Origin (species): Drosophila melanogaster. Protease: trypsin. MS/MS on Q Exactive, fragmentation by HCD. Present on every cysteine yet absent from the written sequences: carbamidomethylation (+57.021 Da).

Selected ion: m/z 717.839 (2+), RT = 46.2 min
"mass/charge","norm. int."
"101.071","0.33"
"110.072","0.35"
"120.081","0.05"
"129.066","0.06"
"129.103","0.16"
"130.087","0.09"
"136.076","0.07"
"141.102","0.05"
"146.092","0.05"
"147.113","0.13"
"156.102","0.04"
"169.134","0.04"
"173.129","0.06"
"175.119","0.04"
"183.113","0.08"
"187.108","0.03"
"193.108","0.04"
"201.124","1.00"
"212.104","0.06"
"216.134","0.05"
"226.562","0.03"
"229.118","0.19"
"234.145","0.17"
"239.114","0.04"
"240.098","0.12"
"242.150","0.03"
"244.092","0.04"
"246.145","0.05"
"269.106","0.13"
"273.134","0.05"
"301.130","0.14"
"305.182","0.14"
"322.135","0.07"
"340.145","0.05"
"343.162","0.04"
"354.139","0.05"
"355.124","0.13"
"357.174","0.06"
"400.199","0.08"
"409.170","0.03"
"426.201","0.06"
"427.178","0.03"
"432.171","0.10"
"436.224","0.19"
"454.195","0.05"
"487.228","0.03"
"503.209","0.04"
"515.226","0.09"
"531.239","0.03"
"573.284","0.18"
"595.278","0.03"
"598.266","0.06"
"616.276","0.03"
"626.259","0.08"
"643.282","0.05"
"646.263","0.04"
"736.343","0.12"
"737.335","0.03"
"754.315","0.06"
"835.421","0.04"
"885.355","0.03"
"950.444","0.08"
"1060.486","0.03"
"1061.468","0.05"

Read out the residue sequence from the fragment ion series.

The 2+ precursor ion, m/z 717.839, has neutral mass 1433.663 Da.

Series: y; read from: C-terminus; start: water plus a proton (19.018):
y1 147.113: +128.095 = K
y2 234.145: +87.032 = S
y3 305.182: +71.037 = A
y4 436.224: +131.042 = M
y5 573.284: +137.060 = H
y6 736.343: +163.059 = Y
y7 835.421: +99.078 = V
y8 950.444: +115.023 = D
From the last y ion to the intact peptide (MH+): 484.23 = a gap that this step does not resolve

We read the b series from the N-terminus, starting from a proton (1.007):
b2 229.118: +228.111 = a gap, perhaps D + L/I, or E + V, or M + P
b3 357.174: +128.056 = Q

Between the cleavages of b 357.174 and y 950.444, by the precursor mass: 128.06 = Q

Sequence with mass gaps: [228.111]QQDVYHMASK.

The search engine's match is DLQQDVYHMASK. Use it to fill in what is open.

DL accounts for the 228.111 gap (calc. 228.111).
Peptide mass: 1433.661 Da (calculated).

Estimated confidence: almost certain, 99%
Assigned peaks: a2+ 201.124, H immonium 110.072, Q immonium 101.071, y4+ 436.224, b2+ 229.118, y5+ 573.284, y2+ 234.145, y1-H2O+ 129.103, y3+ 305.182, internal YH 301.130, y1+ 147.113, internal HM 269.106, y6+ 736.343, internal YHM 432.171, internal DVYH 515.226, y1-NH3+ 130.087, internal VYH 400.199, y8+ 950.444, Y immonium 136.076, b3+ 357.174, b3-NH3+ 340.145, y2-H2O+ 216.134, internal YH-CO 273.134, y9-NH3+ 1061.468, y7+ 835.421, internal QDV 343.162, internal QD 244.092, internal YHMA 503.209, y10-NH3++ 595.278, y9-H2O+ 1060.486, y9-NH3++ 531.239, internal LQ 242.150, internal HMAS 427.178